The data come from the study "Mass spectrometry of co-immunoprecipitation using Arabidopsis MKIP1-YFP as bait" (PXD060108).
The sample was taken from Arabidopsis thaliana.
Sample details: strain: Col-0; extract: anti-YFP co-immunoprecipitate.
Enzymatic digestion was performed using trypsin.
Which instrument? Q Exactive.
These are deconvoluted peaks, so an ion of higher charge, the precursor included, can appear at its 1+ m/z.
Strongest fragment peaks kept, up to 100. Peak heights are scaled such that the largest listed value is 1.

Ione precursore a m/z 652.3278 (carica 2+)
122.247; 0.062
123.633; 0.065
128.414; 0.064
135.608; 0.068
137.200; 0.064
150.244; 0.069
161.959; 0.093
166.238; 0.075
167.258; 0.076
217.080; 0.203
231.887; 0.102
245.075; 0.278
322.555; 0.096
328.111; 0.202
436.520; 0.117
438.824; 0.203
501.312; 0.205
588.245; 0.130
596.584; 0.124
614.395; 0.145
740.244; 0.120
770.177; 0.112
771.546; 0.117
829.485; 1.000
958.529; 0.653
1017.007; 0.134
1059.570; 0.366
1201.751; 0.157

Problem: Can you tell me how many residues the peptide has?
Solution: Peptide length = 11 residues.

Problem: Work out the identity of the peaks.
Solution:
217.080: a2
245.075: b2
328.111: b3-H2O
501.312: y4
614.395: y5
829.485: y7
958.529: y8
1059.570: y9

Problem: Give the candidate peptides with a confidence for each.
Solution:
1. DETETNLVNLR (99%)

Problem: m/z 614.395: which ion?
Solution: Peak at m/z 614.395, assigned y5: the last 5 residues (LVNLR), charge 1+.

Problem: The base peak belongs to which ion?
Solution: m/z: 829.485 | Ion: y7 | Description: the last 7 residues (TNLVNLR), charge 1+

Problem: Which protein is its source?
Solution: At1g80930/F23A5_23 (At1g80930, Q9SAG7), residues 641 to 651 (not unique: other genes encoding it, 2).